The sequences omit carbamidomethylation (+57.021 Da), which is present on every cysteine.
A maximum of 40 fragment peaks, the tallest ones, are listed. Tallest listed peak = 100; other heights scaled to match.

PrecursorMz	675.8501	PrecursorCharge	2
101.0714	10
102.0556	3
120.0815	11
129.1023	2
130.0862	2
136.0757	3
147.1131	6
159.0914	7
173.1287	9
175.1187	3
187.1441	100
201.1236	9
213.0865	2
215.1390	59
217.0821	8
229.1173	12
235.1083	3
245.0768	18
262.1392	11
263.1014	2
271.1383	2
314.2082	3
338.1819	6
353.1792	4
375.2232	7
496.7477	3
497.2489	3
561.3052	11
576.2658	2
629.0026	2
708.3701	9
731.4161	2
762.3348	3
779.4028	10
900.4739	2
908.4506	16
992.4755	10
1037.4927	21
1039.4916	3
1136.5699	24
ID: TLVEEAFWIDK
Probability correct: 0.99
Modified residues: none | Chemical formula: C64H95N13O19 | Theoretical neutral mass: 1349.6867 Da | Mass error: -0.8 ppm | Intensity explained: 76% | Backbone bonds with an ion: 9 of 10 | Precursor neutral mass: 1349.686 Da
Interpreted peaks: imm E = 102.0556, imm F = 120.0815, y1-H2O = 129.1023, y1-NH3 = 130.0862, y1 = 147.1131, imm W = 159.0914, a2 = 187.1441, internal-VE-CO = 201.1236, b2 = 215.1390, internal-VE = 229.1173, y2 = 262.1392, b3 = 314.2082, y3 = 375.2232, y4 = 561.3052, y5 = 708.3701, y6 = 779.4028, y7 = 908.4506, y8 = 1037.4927, y9 = 1136.5699

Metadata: The sample analysed here came from Homo sapiens. Sample conditions: run type: fraction series; strain: Hep3B; material: cells; health: hepatocellular carcinoma; method: Q Exactive, data-dependent LC-MS/MS; fraction: fraction 4. How were the ions fragmented? By HCD.